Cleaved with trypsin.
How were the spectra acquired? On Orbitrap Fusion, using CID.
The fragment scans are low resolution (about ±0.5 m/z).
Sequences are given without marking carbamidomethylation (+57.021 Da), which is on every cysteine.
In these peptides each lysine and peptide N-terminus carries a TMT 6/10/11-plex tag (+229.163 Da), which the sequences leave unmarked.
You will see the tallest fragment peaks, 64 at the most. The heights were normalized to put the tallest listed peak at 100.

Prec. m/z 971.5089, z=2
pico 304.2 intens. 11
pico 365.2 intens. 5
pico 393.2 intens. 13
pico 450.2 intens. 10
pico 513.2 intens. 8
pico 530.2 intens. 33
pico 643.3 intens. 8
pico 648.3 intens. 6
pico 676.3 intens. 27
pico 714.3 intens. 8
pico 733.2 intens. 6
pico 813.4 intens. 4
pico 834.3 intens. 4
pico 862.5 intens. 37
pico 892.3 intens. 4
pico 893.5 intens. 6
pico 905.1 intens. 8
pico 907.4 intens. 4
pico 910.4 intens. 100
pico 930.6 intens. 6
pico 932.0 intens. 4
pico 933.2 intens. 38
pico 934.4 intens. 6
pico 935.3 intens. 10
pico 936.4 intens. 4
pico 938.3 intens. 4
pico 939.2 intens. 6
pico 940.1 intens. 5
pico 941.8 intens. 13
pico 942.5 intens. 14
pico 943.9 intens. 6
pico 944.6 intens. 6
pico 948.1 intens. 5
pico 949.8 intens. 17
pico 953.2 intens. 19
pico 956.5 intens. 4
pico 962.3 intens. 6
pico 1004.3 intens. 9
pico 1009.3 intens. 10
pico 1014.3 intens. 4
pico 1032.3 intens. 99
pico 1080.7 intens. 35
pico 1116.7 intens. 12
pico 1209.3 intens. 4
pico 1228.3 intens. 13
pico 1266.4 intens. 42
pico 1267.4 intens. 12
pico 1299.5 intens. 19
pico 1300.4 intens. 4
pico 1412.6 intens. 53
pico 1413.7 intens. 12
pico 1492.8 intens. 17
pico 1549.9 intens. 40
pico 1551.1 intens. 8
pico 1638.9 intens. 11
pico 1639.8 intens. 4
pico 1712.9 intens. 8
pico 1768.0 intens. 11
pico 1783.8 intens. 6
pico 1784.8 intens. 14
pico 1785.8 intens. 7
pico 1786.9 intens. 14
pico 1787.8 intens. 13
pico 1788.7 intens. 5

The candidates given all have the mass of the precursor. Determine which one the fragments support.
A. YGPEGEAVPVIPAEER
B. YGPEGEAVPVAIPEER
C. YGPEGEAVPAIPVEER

Option B. b and y ions matched to peaks: 20 for A, 24 for B and 18 for C.

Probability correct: 99%
Fragment matches:
- 304.2: y2
- 530.2: y4
- 643.3: y5
- 714.3: y6
- 813.4: y7
- 910.4: y8
- 1009.3: y9
- 1080.7: y10
- 1266.4: y12
- 1492.8: y14
- 1549.9: y15
- 393.2: b1
- 450.2: b2
- 676.3: b4
- 733.2: b5
- 862.5: b6
- 933.2: b7
- 1032.3: b8
- 1228.3: b10
- 1299.5: b11
- 1412.6: b12
- 1638.9: b14
- 1768.0: b15
- 513.2: y4-17
- 892.3: y8-18
- 893.5: y8-17
- 365.2: a1
- 648.3: a4
- 834.3: a6
- 934.4: b7 isotope
- 1267.4: y12 isotope
- 1300.4: b11 isotope
- 1413.7: b12 isotope
- 1551.1: y15 isotope
- 1639.8: b14 isotope